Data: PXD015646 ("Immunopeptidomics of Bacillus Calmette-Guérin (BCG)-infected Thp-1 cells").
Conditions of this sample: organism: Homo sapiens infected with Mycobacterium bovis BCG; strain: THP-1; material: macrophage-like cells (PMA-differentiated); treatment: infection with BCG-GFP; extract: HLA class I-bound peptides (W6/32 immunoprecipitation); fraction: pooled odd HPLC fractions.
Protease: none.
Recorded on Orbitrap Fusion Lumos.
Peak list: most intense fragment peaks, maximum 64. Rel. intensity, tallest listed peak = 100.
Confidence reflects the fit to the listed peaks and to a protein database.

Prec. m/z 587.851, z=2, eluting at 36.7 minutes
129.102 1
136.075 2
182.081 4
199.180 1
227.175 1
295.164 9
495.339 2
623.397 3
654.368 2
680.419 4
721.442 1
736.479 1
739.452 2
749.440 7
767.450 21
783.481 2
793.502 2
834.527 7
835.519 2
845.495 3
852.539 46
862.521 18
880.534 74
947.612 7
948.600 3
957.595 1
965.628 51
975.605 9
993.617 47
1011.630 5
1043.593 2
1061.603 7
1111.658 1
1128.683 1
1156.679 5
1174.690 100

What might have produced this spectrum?
LPRKQGSILY 99%

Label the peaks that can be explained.
136.075 -> imm(Y); 182.081 -> y1; 199.180 -> internal IL-28; 227.175 -> internal IL; 295.164 -> y2; 495.339 -> b4; 623.397 -> b5; 654.368 -> internal PRKQGS; 680.419 -> b6; 739.452 -> a7; 749.440 -> b7-18; 767.450 -> b7; 852.539 -> a8; 862.521 -> b8-18; 880.534 -> b8; 965.628 -> a9; 975.605 -> b9-18; 993.617 -> b9; 1043.593 -> y9-18; 1061.603 -> y9; 1174.690 -> precursor

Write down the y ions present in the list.
y1, y2 and y9.

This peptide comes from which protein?
ATP-dependent DNA/RNA helicase DHX36 (DHX36, Q9H2U1, Homo sapiens), residues 300 to 309.

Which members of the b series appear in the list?
b4, b5, b6, b7, b8 and b9.

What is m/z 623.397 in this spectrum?
m/z 623.397 is b5: the first 5 residues (LPRKQ), charge 1+.